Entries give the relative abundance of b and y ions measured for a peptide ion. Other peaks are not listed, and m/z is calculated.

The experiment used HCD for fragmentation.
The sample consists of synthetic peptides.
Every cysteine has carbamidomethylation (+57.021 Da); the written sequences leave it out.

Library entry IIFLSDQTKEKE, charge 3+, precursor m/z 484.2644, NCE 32
148.0604		12 <y(1)>
227.1754		30 <b(2)>
276.1554		11 <y(2)>
374.2438		5 <b(3)>
381.7032		1 <y(6)++>
405.1980		5 <y(3)>
439.2167		5 <y(7)++>
482.7327		34 <y(8)++>
533.2930		9 <y(4)>
539.2748		37 <y(9)++>
612.8090		45 <y(10)++>
634.3406		15 <y(5)>
669.3510		7 <y(11)++>
762.3992		13 <y(6)>
877.4261		18 <y(7)>
964.4582		100 <y(8)>
1077.5422		19 <y(9)>
1224.6107		3 <y(10)>

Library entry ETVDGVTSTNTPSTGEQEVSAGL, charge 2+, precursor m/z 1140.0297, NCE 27
132.1019		7 <y(1)>
189.1234		53 <y(2)>
260.1605		10 <y(3)>
347.1925		38 <y(4)>
446.2609		12 <y(5)>
502.2144		34 <b(5)>
601.2828		35 <b(6)>
702.3304		18 <b(7)>
703.3621		12 <y(7)>
890.4102		9 <b(9)>
1004.4531		14 <b(10)>
1105.5007		63 <b(11)>
1174.5586		100 <y(12)>
1275.6063		15 <y(13)>
1390.6333		11 <b(14)>
1447.6547		8 <b(15)>
1576.6973		9 <b(16)>
1577.7289		7 <y(16)>

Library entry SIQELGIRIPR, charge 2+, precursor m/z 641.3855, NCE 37
175.1190		78 <y(1)>
201.1234		65 <b(2)>
272.1717		80 <y(2)>
329.1819		56 <b(3)>
356.2348		15 <y(6)++>
385.2558		44 <y(3)>
412.7769		100 <y(7)++>
458.2245		43 <b(4)>
477.2982		12 <y(8)++>
541.3275		70 <y(9)++>
571.3086		6 <b(5)>
597.8695		20 <y(10)++>
628.3301		5 <b(6)>
654.4410		6 <y(5)>
711.4624		32 <y(6)>
824.5465		23 <y(7)>
897.5153		40 <b(8)>
953.5891		22 <y(8)>
1010.5993		15 <b(9)>
1081.6477		24 <y(9)>
1107.6521		13 <b(10)>

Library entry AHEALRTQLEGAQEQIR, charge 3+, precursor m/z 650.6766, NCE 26
175.1190		1 <y(1)>
209.1033		37 <b(2)>
338.1459		11 <b(3)>
339.6877		1 <b(6)++>
390.2116		1 <b(7)++>
401.2143		1 <y(7)++>
409.1830		2 <b(4)>
416.2616		2 <y(3)>
454.2408		5 <b(8)++>
465.7356		1 <y(8)++>
510.7829		6 <b(9)++>
522.2671		2 <b(5)>
522.2776		2 <y(9)++>
545.3042		2 <y(4)>
575.3042		10 <b(10)++>
603.8149		3 <b(11)++>
639.3335		23 <b(12)++>
673.3628		3 <y(5)>
703.3628		1 <b(13)++>
714.8813		4 <y(12)++>
744.3999		1 <y(6)>
767.8840		2 <b(14)++>
771.4233		8 <y(13)++>
801.4213		10 <y(7)>
806.9419		31 <y(14)++>
831.9133		1 <b(15)++>
871.4632		100 <y(15)++>
888.4554		1 <b(16)++>
907.4744		1 <b(8)>
930.4639		5 <y(8)>
939.9927		1 <y(16)++>
1020.5585		1 <b(9)>
1043.5480		2 <y(9)>
1149.6011		1 <b(10)>
1272.6543		1 <y(11)>

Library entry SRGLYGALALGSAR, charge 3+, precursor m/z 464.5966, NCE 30
175.1190		11 <y(1)>
244.1404		1 <b(2)>
246.1561		2 <y(2)>
252.1505		5 <y(5)++>
287.6690		1 <y(6)++>
317.6690		1 <b(6)++>
333.1881		7 <y(3)>
353.1876		7 <b(7)++>
390.2096		100 <y(4)>
409.7296		5 <b(8)++>
414.2459		1 <b(4)>
445.2481		2 <b(9)++>
503.2936		60 <y(5)>
574.3307		52 <y(6)>
577.3093		2 <b(5)>
634.3307		11 <b(6)>
687.4148		7 <y(7)>
705.3679		69 <b(7)>
758.4519		1 <y(8)>
815.4734		1 <y(9)>
818.4519		30 <b(8)>
889.4890		30 <b(9)>

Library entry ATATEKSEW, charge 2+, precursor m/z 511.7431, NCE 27
173.0921		73 <b(2)>
205.0972		37 <y(1)>
244.1292		1 <b(3)>
334.1397		1 <y(2)>
345.1768		7 <b(4)>
390.1821		5 <y(6)++>
409.6982		1 <b(8)++>
421.1718		2 <y(3)>
425.7007		7 <y(7)++>
474.2195		5 <b(5)>
476.2245		8 <y(8)++>
549.2667		16 <y(4)>
602.3144		2 <b(6)>
678.3093		29 <y(5)>
689.3464		3 <b(7)>
779.3570		64 <y(6)>
818.3890		23 <b(8)>
850.3941		100 <y(7)>
951.4418		5 <y(8)>

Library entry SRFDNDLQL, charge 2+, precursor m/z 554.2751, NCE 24
132.1019		13 <y(1)>
244.1404		5 <b(2)>
260.1605		25 <y(2)>
368.1565		21 <b(6)++>
373.2445		1 <y(3)>
391.2088		1 <b(3)>
424.6985		31 <b(7)++>
488.7278		18 <b(8)++>
506.2358		4 <b(4)>
620.2787		6 <b(5)>
735.3057		91 <b(6)>
848.3897		100 <b(7)>
976.4483		32 <b(8)>

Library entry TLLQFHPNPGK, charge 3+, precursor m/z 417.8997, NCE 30
147.1128		15 <y(1)>
204.1343		5 <y(2)>
215.1390		33 <b(2)>
256.6450		3 <y(5)++>
301.1870		37 <y(3)>
325.1745		5 <y(6)++>
398.7086		15 <y(7)++>
415.2299		7 <y(4)>
462.7379		14 <y(8)++>
512.2827		58 <y(5)>
519.2800		100 <y(9)++>
553.2931		1 <b(10)++>
575.8220		14 <y(10)++>
649.3416		16 <y(6)>
796.4100		29 <y(7)>
924.4686		4 <y(8)>

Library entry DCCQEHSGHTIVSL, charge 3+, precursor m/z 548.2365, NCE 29
110.0706		4 <H immonium>
132.1019		67 <y(1)>
219.1339		100 <y(2)>
276.0649		16 <b(2)>
318.2024		7 <y(3)>
436.0955		2 <b(3)>
556.1876		29 <b(9)++>
606.7115		100 <b(10)++>
663.2535		48 <b(11)++>
684.3223		13 <y(12)++>
712.7877		26 <b(12)++>
756.3037		14 <b(13)++>
830.2556		2 <b(6)>

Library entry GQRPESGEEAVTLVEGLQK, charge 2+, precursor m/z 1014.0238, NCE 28
147.1128		5 <y(1)>
275.1714		45 <y(2)>
342.1884		36 <b(3)>
388.2554		17 <y(3)>
445.2769		100 <y(4)>
568.2838		21 <b(5)>
570.7676		7 <b(11)++>
574.3195		75 <y(5)>
621.2914		25 <b(12)++>
673.3879		41 <y(6)>
677.8335		17 <b(13)++>
727.3677		22 <b(14)++>
786.4720		20 <y(7)>
791.8890		15 <b(15)++>
820.3997		29 <b(16)++>
841.3799		18 <b(8)>
843.4332		5 <y(16)++>
876.9418		5 <b(17)++>
887.5197		39 <y(8)>
940.9711		17 <b(18)++>
970.4225		19 <b(9)>
986.5881		6 <y(9)>
1041.4596		17 <b(10)>
1057.6252		6 <y(10)>
1140.5280		67 <b(11)>
1241.5757		19 <b(12)>
1354.6598		29 <b(13)>
1453.7281		45 <b(14)>
1582.7708		42 <b(15)>
1639.7922		7 <b(16)>
1685.8593		5 <y(16)>
1752.8762		13 <b(17)>

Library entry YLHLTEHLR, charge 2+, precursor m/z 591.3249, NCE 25
175.1190		4 <y(1)>
277.6559		2 <y(4)++>
414.2136		20 <b(3)>
425.2619		3 <y(3)>
453.2512		100 <y(7)++>
509.7932		14 <y(8)++>
527.2977		5 <b(4)>
554.3045		3 <y(4)>
655.3522		22 <y(5)>
768.4363		28 <y(6)>
905.4952		13 <y(7)>

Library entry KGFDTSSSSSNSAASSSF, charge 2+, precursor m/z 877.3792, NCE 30
166.0863		50 <y(1)>
253.1183		100 <y(2)>
333.1921		6 <b(3)>
340.1503		27 <y(3)>
427.1823		16 <y(4)>
448.2191		17 <b(4)>
498.2195		15 <y(5)>
549.2667		15 <b(5)>
549.7385		12 <b(11)++>
569.2566		6 <y(6)>
593.2546		74 <b(12)++>
628.7731		29 <b(13)++>
636.2988		20 <b(6)>
656.2886		6 <y(7)>
664.2917		35 <b(14)++>
707.8077		14 <b(15)++>
723.3308		23 <b(7)>
810.3629		20 <b(8)>
897.3948		21 <b(9)>
984.4269		22 <b(10)>
1098.4698		29 <b(11)>
1185.5018		22 <b(12)>
1256.5389		40 <b(13)>
1327.5760		40 <b(14)>
1414.6080		14 <b(15)>
1501.6401		6 <b(16)>

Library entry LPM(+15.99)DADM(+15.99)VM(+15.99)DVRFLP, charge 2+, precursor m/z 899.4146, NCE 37
116.0706		16 <y(1)>
211.1441		12 <b(2)>
229.1547		6 <y(2)>
358.1795		3 <b(3)>
473.2065		9 <b(4)>
532.3242		17 <y(4)>
544.2436		4 <b(5)>
631.3926		100 <y(5)>
659.2705		4 <b(6)>
746.4196		14 <y(6)>
842.8726		3 <y(14)++>
893.4550		12 <y(7)>
992.5234		7 <y(8)>
1139.5587		4 <y(9)>
1440.6498		3 <y(12)>